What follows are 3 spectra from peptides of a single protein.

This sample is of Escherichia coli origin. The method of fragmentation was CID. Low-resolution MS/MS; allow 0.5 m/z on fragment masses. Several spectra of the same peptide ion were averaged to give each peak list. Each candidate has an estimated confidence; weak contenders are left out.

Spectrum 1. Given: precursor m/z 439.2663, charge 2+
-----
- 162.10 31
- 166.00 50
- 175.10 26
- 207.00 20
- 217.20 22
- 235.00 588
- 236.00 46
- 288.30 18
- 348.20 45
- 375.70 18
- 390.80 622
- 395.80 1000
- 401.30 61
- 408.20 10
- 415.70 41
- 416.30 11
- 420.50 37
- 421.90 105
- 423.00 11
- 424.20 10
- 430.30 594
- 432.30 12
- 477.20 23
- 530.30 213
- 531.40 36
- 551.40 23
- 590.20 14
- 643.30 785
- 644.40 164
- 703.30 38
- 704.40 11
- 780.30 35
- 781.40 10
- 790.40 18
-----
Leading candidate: PHLELLR
Confidence: very strong
Other candidates: none close
Matched peaks:
-----
- 162.10 31 "none"
- 166.00 50 "none"
- 175.10 26 "y1"
- 207.00 20 "none"
- 217.20 22 "b2-18"
- 235.00 588 "b2"
- 236.00 46 "none"
- 288.30 18 "none"
- 348.20 45 "b3"
- 375.70 18 "none"
- 390.80 622 "y6^2"
- 395.80 1000 "none"
- 401.30 61 "y3"
- 408.20 10 "none"
- 415.70 41 "none"
- 416.30 11 "none"
- 420.50 37 "none"
- 421.90 105 "none"
- 423.00 11 "none"
- 424.20 10 "none"
- 430.30 594 "p-18^2"
- 432.30 12 "none"
- 477.20 23 "b4"
- 530.30 213 "y4"
- 531.40 36 "y4 isotope"
- 551.40 23 "none"
- 590.20 14 "none"
- 643.30 785 "y5"
- 644.40 164 "y5 isotope"
- 703.30 38 "b6"
- 704.40 11 "b6 isotope"
- 780.30 35 "y6"
- 781.40 10 "y6 isotope"
- 790.40 18 "none"
-----

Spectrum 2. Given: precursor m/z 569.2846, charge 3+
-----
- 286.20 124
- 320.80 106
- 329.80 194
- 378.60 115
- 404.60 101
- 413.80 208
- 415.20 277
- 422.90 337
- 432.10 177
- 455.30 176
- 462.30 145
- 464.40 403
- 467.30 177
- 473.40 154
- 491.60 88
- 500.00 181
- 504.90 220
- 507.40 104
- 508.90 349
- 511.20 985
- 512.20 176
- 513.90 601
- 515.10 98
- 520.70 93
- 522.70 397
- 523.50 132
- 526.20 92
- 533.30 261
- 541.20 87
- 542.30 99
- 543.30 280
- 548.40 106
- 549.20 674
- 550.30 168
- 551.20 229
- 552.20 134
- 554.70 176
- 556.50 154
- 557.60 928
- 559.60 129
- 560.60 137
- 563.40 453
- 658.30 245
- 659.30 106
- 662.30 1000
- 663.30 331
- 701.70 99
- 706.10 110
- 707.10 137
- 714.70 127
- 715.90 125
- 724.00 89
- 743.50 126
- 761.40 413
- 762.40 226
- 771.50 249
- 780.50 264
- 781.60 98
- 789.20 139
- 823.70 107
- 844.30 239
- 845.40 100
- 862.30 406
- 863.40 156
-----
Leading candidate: REEKDGETVISWEK
Confidence: very strong
Other candidates: none close
Matched peaks:
-----
- 286.20 124 "b2"
- 320.80 106 "none"
- 329.80 194 "b5^2"
- 378.60 115 "none"
- 404.60 101 "none"
- 413.80 208 "none"
- 415.20 277 "b3"
- 422.90 337 "b7^2"
- 432.10 177 "none"
- 455.30 176 "none"
- 462.30 145 "y3"
- 464.40 403 "b8-18^2"
- 467.30 177 "none"
- 473.40 154 "b8^2"
- 491.60 88 "none"
- 500.00 181 "none"
- 504.90 220 "none"
- 507.40 104 "none"
- 508.90 349 "none"
- 511.20 985 "none"
- 512.20 176 "none"
- 513.90 601 "b9-18^2"
- 515.10 98 "none"
- 520.70 93 "none"
- 522.70 397 "b9^2"
- 523.50 132 "none"
- 526.20 92 "b4-17"
- 533.30 261 "none"
- 541.20 87 "none"
- 542.30 99 "none"
- 543.30 280 "b4"
- 548.40 106 "none"
- 549.20 674 "y4"
- 550.30 168 "y4 isotope"
- 551.20 229 "none"
- 552.20 134 "none"
- 554.70 176 "none"
- 556.50 154 "none"
- 557.60 928 "none"
- 559.60 129 "none"
- 560.60 137 "none"
- 563.40 453 "p-18^3"
- 658.30 245 "b5"
- 659.30 106 "b5 isotope"
- 662.30 1000 "y5"
- 663.30 331 "y5 isotope"
- 701.70 99 "none"
- 706.10 110 "none"
- 707.10 137 "none"
- 714.70 127 "none"
- 715.90 125 "none"
- 724.00 89 "none"
- 743.50 126 "none"
- 761.40 413 "y6"
- 762.40 226 "y6 isotope"
- 771.50 249 "none"
- 780.50 264 "b13^2"
- 781.60 98 "none"
- 789.20 139 "none"
- 823.70 107 "none"
- 844.30 239 "b7"
- 845.40 100 "b7 isotope"
- 862.30 406 "y7"
- 863.40 156 "y7 isotope"
-----

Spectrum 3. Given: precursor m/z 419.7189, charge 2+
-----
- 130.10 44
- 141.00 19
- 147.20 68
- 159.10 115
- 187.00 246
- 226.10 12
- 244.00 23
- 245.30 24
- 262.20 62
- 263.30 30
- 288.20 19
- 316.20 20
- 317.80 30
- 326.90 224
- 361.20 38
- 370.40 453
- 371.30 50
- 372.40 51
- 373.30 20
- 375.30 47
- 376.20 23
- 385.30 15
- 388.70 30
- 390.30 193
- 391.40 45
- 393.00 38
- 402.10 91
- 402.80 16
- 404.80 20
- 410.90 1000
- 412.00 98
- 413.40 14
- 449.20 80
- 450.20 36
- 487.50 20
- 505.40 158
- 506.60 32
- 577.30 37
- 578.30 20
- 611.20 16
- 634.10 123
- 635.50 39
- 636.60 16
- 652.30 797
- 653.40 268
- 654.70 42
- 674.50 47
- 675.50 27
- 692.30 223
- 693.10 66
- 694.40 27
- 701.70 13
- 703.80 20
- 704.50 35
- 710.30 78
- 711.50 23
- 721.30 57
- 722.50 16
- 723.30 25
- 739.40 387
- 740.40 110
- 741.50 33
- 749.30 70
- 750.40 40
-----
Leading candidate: VSFDKDK
Confidence: very strong
Other candidates: none close
Matched peaks:
-----
- 130.10 44 "y1-17"
- 141.00 19 "none"
- 147.20 68 "y1"
- 159.10 115 "a2"
- 187.00 246 "b2"
- 226.10 12 "none"
- 244.00 23 "none"
- 245.30 24 "none"
- 262.20 62 "y2"
- 263.30 30 "none"
- 288.20 19 "none"
- 316.20 20 "b3-18"
- 317.80 30 "none"
- 326.90 224 "y5^2"
- 361.20 38 "none"
- 370.40 453 "y6^2"
- 371.30 50 "none"
- 372.40 51 "none"
- 373.30 20 "none"
- 375.30 47 "none"
- 376.20 23 "none"
- 385.30 15 "none"
- 388.70 30 "none"
- 390.30 193 "y3"
- 391.40 45 "y3 isotope"
- 393.00 38 "none"
- 402.10 91 "none"
- 402.80 16 "none"
- 404.80 20 "none"
- 410.90 1000 "p-18^2"
- 412.00 98 "none"
- 413.40 14 "none"
- 449.20 80 "b4"
- 450.20 36 "none"
- 487.50 20 "none"
- 505.40 158 "y4"
- 506.60 32 "none"
- 577.30 37 "b5"
- 578.30 20 "none"
- 611.20 16 "none"
- 634.10 123 "none"
- 635.50 39 "none"
- 636.60 16 "none"
- 652.30 797 "y5"
- 653.40 268 "y5 isotope"
- 654.70 42 "none"
- 674.50 47 "none"
- 675.50 27 "none"
- 692.30 223 "b6"
- 693.10 66 "none"
- 694.40 27 "none"
- 701.70 13 "none"
- 703.80 20 "none"
- 704.50 35 "none"
- 710.30 78 "none"
- 711.50 23 "none"
- 721.30 57 "y6-18"
- 722.50 16 "none"
- 723.30 25 "none"
- 739.40 387 "y6"
- 740.40 110 "y6 isotope"
- 741.50 33 "none"
- 749.30 70 "none"
- 750.40 40 "none"
-----

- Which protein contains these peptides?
  Chaperone protein HtpG (htpG, P0A6Z3).

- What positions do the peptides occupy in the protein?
  VSFDKDK (67-73), REEKDGETVISWEK (213-226), PHLELLR (445-451).

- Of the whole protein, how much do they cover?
  Coverage by residue: 28 of 624 (4%).